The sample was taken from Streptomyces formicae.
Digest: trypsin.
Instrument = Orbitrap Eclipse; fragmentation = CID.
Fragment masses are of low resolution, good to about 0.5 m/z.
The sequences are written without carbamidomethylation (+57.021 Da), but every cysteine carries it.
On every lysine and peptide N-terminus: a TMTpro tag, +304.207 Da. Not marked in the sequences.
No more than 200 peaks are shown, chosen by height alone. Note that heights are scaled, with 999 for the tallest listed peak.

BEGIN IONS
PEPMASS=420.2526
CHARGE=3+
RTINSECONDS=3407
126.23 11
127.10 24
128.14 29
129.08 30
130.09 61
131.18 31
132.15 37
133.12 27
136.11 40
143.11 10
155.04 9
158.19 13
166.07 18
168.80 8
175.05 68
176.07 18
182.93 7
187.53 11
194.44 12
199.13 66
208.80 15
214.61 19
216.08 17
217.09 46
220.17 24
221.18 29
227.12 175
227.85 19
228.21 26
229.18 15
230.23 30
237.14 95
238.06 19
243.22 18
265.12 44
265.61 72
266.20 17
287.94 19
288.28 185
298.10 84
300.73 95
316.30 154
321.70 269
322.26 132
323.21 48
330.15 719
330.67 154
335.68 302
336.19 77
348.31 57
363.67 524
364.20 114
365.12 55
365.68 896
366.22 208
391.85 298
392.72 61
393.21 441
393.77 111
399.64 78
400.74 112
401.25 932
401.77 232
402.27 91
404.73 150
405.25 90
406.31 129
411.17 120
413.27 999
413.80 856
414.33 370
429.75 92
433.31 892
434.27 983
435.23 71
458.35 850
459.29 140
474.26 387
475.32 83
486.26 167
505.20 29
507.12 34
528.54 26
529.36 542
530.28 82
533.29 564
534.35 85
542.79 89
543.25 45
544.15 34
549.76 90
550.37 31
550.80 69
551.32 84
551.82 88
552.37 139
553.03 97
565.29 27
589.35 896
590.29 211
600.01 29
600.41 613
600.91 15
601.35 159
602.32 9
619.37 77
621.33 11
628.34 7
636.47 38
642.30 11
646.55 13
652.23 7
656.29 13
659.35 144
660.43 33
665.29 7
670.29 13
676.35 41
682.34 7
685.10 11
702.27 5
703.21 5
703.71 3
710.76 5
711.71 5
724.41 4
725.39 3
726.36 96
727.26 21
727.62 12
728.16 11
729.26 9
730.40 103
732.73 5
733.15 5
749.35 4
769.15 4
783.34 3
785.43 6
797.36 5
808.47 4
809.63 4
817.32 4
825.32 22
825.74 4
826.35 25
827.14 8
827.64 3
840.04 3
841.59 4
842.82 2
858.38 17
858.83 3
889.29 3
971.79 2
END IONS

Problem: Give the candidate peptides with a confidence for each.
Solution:
1) QPEAAGLIR (almost certain, 99%)

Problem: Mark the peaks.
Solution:
m/z 288.28: y2
m/z 458.35: y4
m/z 529.36: y5
m/z 265.12: y5++
m/z 600.41: y6
m/z 300.73: y6++
m/z 413.80: y8++
m/z 433.31: b1
m/z 659.35: b3
m/z 730.40: b4
m/z 429.75: b6++
m/z 486.26: b7++
m/z 542.79: b8++
m/z 404.73: y8-H2O++
m/z 365.68: b4++ or y7++
m/z 401.25: y3 or b5++
m/z 459.29: y4 iso1
m/z 660.43: b3 iso1

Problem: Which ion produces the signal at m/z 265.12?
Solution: At m/z 265.12 the ion is y5++, which denotes the last 5 residues (AGLIR), charge 2+.